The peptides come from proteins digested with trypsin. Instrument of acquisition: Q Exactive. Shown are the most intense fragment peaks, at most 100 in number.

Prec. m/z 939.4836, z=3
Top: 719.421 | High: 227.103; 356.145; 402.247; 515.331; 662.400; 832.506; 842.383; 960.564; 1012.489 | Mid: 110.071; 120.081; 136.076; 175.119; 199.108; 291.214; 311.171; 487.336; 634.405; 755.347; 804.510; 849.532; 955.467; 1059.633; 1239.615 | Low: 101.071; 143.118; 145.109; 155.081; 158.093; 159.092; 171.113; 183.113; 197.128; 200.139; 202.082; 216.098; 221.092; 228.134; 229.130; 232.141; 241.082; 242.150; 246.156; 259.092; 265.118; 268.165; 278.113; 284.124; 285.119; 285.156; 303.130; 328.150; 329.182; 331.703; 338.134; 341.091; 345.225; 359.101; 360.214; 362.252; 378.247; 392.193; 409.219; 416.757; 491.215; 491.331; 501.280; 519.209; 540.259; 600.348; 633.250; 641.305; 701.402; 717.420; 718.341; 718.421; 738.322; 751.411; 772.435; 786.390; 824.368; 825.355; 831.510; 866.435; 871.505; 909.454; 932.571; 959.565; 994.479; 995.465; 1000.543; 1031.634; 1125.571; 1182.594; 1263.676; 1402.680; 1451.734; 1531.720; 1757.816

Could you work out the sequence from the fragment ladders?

Precursor m/z 939.4836 at 3+ works out to 2815.429 Da neutral mass.

y ladder, read from the C-terminal end, beginning with water plus a proton (19.018):
y1 175.119: +156.101 = R
y2 246.156: +71.037 = A
y3 409.219: +163.063 = Y
y4 540.259: +131.040 = M
y5 641.305: +101.046 = T
y6 755.347: +114.042 = N
y7 842.383: +87.036 = S
y8 955.467: +113.084 = L/I
y9 1012.489: +57.022 = G
y10 1125.571: +113.082 = L/I
y11 1182.594: +57.023 = G
y12 1239.615: +57.021 = G
y13 1402.680: +163.065 = Y
y14 1531.720: +129.040 = E
y16 1757.816: +226.096 = maybe E + P; order not shown
Remainder from the last y ion to MH+: 1058.62 = a stretch that the mass alone does not identify

From the N-terminus, the b series, with one proton (1.007) as its origin:
b1 232.141: +231.134 = S with the terminal +144.10
b2 345.225: +113.084 = L/I
b3 402.247: +57.022 = G
b4 515.331: +113.084 = L/I
b5 662.400: +147.069 = F
b6 719.421: +57.021 = G
b7 832.506: +113.085 = L/I
b8 960.564: +128.058 = Q
b9 1059.633: +99.069 = V

Partial sequence: (itraq4)-SLGLFGLQV[226.096 Da]EYGGLGLSNTMYAR. Each L may be isoleucine.

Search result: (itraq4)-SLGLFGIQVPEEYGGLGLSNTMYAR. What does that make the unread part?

PE accounts for the 226.096 gap (calc. 226.095).
The whole peptide comes to 2815.434 Da, against 2815.429 measured.

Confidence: confident
What each peak is: 175.119 [y1]; 246.156 [y2]; 409.219 [y3]; 540.259 [y4]; 641.305 [y5]; 755.347 [y6]; 842.383 [y7]; 955.467 [y8]; 1012.489 [y9]; 1125.571 [y10]; 1182.594 [y11]; 1239.615 [y12]; 1402.680 [y13]; 1531.720 [y14]; 1757.816 [y16]; 232.141 [b1]; 345.225 [b2]; 402.247 [b3]; 515.331 [b4]; 662.400 [b5]; 719.421 [b6]; 832.506 [b7]; 960.564 [b8]; 1059.633 [b9]; 158.093 [y1-NH3]; 229.130 [y2-NH3]; 392.193 [y3-NH3]; 738.322 [y6-NH3]; 824.368 [y7-H2O]; 825.355 [y7-NH3]; 994.479 [y9-H2O]; 995.465 [y9-NH3]; 487.336 [a4]; 634.405 [a5]; 804.510 [a7]; 932.571 [a8]; 1031.634 [a9]; 143.118 [LG-CO internal]; 171.113 [LG internal]; 197.128 [VP internal]; 199.108 [PE-CO internal]; 200.139 [QV-CO internal]; 202.082 [SN internal]; 216.098 [NT internal]; 221.092 [YG internal]; 227.103 [PE internal]; 228.134 [QV internal]; 241.082 [EE-H2O internal]; 242.150 [IQ internal]; 259.092 [EE internal]; 278.113 [YGG internal]; 285.119 [SNT-H2O internal]; 285.156 [GGLG internal]; 303.130 [SNT internal]; 338.134 [PEE-H2O internal]; 356.145 [PEE internal]; 519.209 [PEEY internal]; 633.250 [PEEYGG internal]; 101.071 [immonium Q]; 120.081 [immonium F]; 136.076 [immonium Y]; 145.109 [tag ion]